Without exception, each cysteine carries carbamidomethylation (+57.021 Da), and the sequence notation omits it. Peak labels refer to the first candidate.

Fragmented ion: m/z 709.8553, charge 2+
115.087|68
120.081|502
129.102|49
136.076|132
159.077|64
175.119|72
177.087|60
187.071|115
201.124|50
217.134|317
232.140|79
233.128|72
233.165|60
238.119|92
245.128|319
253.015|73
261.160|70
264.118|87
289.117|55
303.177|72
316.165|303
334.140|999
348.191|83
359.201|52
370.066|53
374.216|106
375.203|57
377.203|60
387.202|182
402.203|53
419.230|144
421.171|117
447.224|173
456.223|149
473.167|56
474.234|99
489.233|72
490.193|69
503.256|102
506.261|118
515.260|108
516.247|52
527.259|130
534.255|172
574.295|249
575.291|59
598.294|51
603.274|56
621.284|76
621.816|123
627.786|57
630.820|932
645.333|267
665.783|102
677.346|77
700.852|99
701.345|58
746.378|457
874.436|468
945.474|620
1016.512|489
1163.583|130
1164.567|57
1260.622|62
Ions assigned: none made
Leading candidate: unidentified
Neutral mass: 1417.696 Da

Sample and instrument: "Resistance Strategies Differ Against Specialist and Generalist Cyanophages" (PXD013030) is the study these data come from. Recorded for this sample: organism: Synechococcus; treatment: cyanophage infection. Peptides were produced with trypsin as the protease. Spectra were recorded on Q Exactive using HCD fragmentation.